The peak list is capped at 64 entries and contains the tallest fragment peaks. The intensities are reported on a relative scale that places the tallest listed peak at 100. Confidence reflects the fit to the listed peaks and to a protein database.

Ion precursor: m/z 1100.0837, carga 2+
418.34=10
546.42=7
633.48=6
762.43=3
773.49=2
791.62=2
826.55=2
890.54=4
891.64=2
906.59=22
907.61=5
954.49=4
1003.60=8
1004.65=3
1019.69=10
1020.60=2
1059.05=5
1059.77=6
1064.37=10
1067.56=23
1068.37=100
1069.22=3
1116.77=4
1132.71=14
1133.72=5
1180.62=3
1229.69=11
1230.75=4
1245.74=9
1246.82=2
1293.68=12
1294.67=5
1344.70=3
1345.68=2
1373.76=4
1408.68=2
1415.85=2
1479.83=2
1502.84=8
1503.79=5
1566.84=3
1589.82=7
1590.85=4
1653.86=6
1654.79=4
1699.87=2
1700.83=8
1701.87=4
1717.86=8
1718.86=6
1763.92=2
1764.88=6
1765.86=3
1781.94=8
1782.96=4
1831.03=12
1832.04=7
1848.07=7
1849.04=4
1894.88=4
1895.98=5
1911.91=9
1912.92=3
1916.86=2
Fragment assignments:
826.55	y6+
954.49	y7+
1067.56	y8+
1180.62	y9+
1293.68	y10+
1408.68	y11+
1479.83	y12+
1566.84	y13+
1653.86	y14+
1781.94	y15+
418.34	b1+
546.42	b2+
633.48	b3+
791.62	b5+
906.59	b6+
1019.69	b7+
1132.71	b8+
1245.74	b9+
1373.76	b10+
1502.84	b11+
1911.91	b14+
1763.92	y15-H2O+
1764.88	y15-NH3+
773.49	b5-H2O+
907.61	b6+ isotope
1020.60	b7+ isotope
1133.72	b8+ isotope
1246.82	b9+ isotope
1294.67	y10+ isotope
1503.79	b11+ isotope
1654.79	y14+ isotope
1765.86	y15-NH3+ isotope
1782.96	y15+ isotope
1912.92	b14+ isotope
Peptide: [iTRAQ8plex]-IQSSADLIIQEFM[Oxidation]DLR (confidence 0.99)
Mods: an iTRAQ 8-plex tag on the N-terminus and oxidation on M13
Theoretical neutral mass: 2198.1560 Da
Explained intensity: 46%
Bond coverage: 12 of 15
Protein match: Dystonin (Dst, A0A8I5ZQD4)
Residues: 1566-1581
Measured neutral mass: 2198.153 Da
Residues the ladder does not order: F12-D14, L15-R16

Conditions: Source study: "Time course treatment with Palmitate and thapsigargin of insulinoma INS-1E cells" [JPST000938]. Organism(s): Rattus rattus. Sample conditions: material: INS-1E insulinoma cells; strain: INS-1E. Digestion protease: trypsin. Measured on LTQ Orbitrap Velos (CID). Fragments were measured at unit resolution, so match them within 0.5 m/z.